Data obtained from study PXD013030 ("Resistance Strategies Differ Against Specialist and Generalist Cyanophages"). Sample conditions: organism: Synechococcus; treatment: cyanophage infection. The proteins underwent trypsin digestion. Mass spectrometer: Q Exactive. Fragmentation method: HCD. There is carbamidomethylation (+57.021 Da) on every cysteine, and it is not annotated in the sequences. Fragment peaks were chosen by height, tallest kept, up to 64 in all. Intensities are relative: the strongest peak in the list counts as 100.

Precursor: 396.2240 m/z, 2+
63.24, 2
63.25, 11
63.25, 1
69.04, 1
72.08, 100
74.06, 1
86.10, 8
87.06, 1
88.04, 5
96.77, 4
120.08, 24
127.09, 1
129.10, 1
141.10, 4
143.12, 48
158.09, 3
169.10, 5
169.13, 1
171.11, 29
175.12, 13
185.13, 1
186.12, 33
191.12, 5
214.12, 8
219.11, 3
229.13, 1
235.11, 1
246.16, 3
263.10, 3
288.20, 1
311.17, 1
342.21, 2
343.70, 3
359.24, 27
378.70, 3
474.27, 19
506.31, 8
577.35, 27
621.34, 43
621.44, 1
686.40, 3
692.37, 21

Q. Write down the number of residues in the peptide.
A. 7 residues in total.

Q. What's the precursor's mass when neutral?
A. Result 790.433 Da; calc: (m/z − 1.00728) × 2.

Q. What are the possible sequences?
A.
1) VAFDLAR - almost certain

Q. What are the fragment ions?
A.
m/z 175.12: y1
m/z 246.16: y2
m/z 359.24: y3
m/z 474.27: y4
m/z 621.34: y5
m/z 311.17: y5²⁺
m/z 692.37: y6
m/z 171.11: b2
m/z 158.09: y1-NH3
m/z 229.13: y2-NH3
m/z 342.21: y3-NH3
m/z 143.12: a2
m/z 185.13: LA internal
m/z 191.12: AF-CO internal
m/z 219.11: AF internal
m/z 235.11: FD-CO internal
m/z 263.10: FD internal
m/z 72.08: Imm-V
m/z 86.10: Imm-L/I
m/z 88.04: Imm-D
m/z 120.08: Imm-F

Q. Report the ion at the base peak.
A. The ion Imm-V gives the peak at m/z 72.08; it corresponds to the immonium ion of valine.

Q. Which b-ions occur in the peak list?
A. b2.